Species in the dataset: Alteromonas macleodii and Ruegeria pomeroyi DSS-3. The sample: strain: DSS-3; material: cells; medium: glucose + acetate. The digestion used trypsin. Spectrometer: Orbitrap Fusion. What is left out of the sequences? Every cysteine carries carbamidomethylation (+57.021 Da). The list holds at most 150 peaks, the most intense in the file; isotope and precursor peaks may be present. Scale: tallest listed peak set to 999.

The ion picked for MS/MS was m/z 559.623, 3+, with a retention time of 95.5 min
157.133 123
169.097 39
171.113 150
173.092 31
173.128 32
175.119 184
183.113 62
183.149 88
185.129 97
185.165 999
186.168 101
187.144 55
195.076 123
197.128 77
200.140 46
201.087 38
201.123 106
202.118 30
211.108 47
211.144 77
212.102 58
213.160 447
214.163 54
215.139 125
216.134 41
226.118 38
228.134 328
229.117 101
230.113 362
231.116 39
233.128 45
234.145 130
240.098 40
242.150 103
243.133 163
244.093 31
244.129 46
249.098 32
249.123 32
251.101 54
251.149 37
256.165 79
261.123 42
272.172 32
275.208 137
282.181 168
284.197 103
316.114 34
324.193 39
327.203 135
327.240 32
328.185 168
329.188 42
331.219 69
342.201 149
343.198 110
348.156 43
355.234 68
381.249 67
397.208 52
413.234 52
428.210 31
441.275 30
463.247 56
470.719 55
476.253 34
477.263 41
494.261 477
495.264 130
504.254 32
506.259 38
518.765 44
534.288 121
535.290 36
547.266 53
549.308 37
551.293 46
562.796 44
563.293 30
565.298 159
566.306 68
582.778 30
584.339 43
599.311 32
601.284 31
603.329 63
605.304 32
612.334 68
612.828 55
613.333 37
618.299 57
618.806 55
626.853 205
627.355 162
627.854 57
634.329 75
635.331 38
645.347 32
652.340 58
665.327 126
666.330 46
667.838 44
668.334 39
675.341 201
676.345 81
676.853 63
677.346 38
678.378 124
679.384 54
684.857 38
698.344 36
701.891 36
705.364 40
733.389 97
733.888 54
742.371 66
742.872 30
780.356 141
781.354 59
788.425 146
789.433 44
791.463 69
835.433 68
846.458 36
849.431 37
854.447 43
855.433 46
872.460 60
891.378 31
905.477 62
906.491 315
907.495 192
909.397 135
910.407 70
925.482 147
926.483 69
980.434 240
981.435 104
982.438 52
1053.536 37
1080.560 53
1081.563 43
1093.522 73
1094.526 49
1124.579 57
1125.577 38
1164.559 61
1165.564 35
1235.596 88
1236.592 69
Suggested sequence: TQLVAALAEDMGSDKK
How sure: very strong, 99%
Formula: C70H121N19O26S
Monoisotopic mass: 1675.8451 Da
Protein's organism: Ruegeria pomeroyi
Observed mass: 1675.847 Da
Assigned peaks: 202.118 (a2); 212.102 (b2-H2O); 230.113 (b2); 231.116 (b2 13C); 275.208 (y2); 343.198 (b3); 477.263 (y4); 534.288 (y5); 535.290 (y5 13C); 547.266 (y10(2+)); 582.778 (y11(2+)); 584.339 (b6); 618.299 (y12(2+)); 618.806 (y12(2+) 13C); 665.327 (y6); 666.330 (y6 13C); 667.838 (y13(2+)); 668.334 (y13(2+) 13C); 780.356 (y7); 781.354 (y7 13C); 891.378 (y8-H2O); 909.397 (y8); 910.407 (y8 13C); 980.434 (y9); 981.435 (y9 13C); 982.438 (y9 13C2); 1093.522 (y10); 1094.526 (y10 13C); 1164.559 (y11); 1165.564 (y11 13C); 1235.596 (y12); 1236.592 (y12 13C)
Apparently also in the isolation window: VIDLLAPYSK (2+, m/z 559.83): 213.160 (b2); 234.145 (y2); 328.185 (b3); 397.208 (y3); 494.261 (y4); 565.298 (y5); 678.378 (y6); 791.463 (y7); 906.491 (y8)